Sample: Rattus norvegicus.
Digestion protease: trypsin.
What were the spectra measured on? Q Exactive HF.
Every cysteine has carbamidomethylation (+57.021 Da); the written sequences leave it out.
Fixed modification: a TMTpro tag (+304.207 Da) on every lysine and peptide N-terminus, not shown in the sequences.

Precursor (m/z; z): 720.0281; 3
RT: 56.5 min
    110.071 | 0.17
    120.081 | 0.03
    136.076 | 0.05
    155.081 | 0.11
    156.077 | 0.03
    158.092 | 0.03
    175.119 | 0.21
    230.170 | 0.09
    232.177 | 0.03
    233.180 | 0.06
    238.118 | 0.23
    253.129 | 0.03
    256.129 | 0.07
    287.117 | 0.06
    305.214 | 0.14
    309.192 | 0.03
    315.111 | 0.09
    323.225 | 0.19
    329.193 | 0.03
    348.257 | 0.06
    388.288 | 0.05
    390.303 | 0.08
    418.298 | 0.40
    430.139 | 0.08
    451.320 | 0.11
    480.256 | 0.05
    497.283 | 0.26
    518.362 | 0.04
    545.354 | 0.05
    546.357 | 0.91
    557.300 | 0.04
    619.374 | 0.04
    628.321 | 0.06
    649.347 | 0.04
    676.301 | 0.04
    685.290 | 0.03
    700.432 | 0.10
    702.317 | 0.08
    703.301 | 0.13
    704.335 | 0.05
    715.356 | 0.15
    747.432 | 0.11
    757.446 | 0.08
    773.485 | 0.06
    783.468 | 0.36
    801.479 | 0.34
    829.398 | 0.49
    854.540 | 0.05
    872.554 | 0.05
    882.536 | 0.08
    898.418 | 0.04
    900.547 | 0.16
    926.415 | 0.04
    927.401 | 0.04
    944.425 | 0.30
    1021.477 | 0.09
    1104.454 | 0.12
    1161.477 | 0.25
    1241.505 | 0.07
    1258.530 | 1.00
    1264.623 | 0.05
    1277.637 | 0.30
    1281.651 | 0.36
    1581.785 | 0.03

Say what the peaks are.
mz,ion
175.119,y1
329.193,y3
497.283,y5
628.321,y6
715.356,y7
829.398,y8
944.425,y9
1104.454,y10
1161.477,y11
1258.530,y12
418.298,b1
546.357,b2
700.432,b4
801.479,b5
900.547,b6
158.092,y1-NH3
480.256,y5-NH3
926.415,y9-H2O
927.401,y9-NH3
1241.505,y12-NH3
783.468,b5-H2O
882.536,b6-H2O
390.303,a1
518.362,a2
773.485,a5
872.554,a6
155.081,internal-PG
238.118,internal-PGT-H2O
256.129,internal-PGT
315.111,internal-PGC
430.139,internal-PGCN[Deamidated]
305.214,cleaved tag

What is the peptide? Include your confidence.
IQPGTVPGCN[Deamidated]NSMPAGPR (prob. 98%)

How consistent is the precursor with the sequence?
Computed m/z 720.0283, giving -0.3 ppm error.

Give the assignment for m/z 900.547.
The signal at m/z 900.547 is annotated b6: the first 6 residues (IQPGTV), charge 1+.

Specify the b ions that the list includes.
b1, b2, b4, b5 and b6.

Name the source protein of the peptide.
Phospholipid phosphatase-related protein type 4 (Plppr4, Q7TMB7), residues 506 to 523.